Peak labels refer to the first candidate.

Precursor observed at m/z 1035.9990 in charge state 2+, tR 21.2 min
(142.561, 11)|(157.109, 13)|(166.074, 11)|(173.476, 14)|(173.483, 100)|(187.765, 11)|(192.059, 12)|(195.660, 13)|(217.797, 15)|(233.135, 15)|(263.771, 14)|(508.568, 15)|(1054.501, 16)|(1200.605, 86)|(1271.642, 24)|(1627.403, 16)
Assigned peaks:
y11: 1200.605
y12 +A: 1271.642
Assignment: EKADNNQAPPGSIAQDC(+57.02)KK
Probability correct: 60%
Lower-ranked matches: another sequence or form (40%)

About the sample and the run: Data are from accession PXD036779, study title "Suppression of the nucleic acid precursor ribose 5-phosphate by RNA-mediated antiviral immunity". Organism(s): Homo sapiens. GFP-Trap capture from RIPA lysates; TCEP/CAA reduction-alkylation, trypsin digestion; nanoLC on Acclaim PepMap C18 (50 cm), 98 min gradient; Orbitrap Fusion Tribrid, DDA; Byonic search for phosphosites. The sample: strain: HEK293 (PKR suppressed); material: cells; time: 48 h after transfection; extract: GFP-Trap pull-down, tryptic digest. The digestion used trypsin. Acquisition instrument: Orbitrap Fusion.